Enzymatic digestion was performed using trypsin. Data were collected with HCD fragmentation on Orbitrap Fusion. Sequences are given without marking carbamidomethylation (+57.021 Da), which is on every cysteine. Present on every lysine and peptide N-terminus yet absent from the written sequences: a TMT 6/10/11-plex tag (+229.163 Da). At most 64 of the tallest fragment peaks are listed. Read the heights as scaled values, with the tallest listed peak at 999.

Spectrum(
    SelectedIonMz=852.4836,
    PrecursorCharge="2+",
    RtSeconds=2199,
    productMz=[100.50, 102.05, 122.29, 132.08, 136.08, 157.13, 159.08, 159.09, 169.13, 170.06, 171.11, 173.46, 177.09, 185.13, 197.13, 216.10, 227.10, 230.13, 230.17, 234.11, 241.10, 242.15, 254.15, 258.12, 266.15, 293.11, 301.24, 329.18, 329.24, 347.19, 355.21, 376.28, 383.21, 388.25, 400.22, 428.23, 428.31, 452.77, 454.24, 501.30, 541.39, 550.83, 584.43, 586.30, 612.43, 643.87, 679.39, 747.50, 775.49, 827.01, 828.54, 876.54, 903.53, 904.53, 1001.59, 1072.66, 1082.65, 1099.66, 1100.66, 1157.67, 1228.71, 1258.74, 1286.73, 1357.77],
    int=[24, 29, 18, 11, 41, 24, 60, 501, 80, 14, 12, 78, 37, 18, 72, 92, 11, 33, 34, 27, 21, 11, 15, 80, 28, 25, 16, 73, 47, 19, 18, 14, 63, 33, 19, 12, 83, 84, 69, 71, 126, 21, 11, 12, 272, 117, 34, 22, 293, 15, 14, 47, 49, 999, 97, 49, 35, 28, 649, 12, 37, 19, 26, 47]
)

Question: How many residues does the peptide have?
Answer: Number of residues: 14.

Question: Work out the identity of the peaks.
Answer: 177.09 = y(2), 234.11 = y(3), 347.19 = y(4), 329.24 = b(1), 428.31 = b(2), 541.39 = b(3), 612.43 = b(4), 775.49 = b(5), 904.53 = b(6), 1001.59 = b(7), 1100.66 = b(8), 1286.73 = b(9), 1357.77 = b(10), 159.08 = y(2)-H2O, 216.10 = y(3)-H2O, 329.18 = y(4)-H2O, 400.22 = y(5)-H2O, 586.30 = y(6)-H2O, 1082.65 = b(8)-H2O, 301.24 = a(1), 584.43 = a(4), 747.50 = a(5), 876.54 = a(6), 1072.66 = a(8), 1258.74 = a(9), 157.13 = int LA-CO, 169.13 = int PV-CO, 171.11 = int IG, 185.13 = int LA, 197.13 = int PV, 227.10 = int EP, 230.13 = int WA-CO, 242.15 = int AIG, 258.12 = int WA, 293.11 = int YE, 383.21 = int PVW, 428.23 = int WAIG, 454.24 = int PVWA, 102.05 = immonium E, 136.08 = immonium Y, 159.09 = immonium W, 230.17 = whole tag

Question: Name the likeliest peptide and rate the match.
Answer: VVLAYEPVWAIGTG
Probability correct: 99%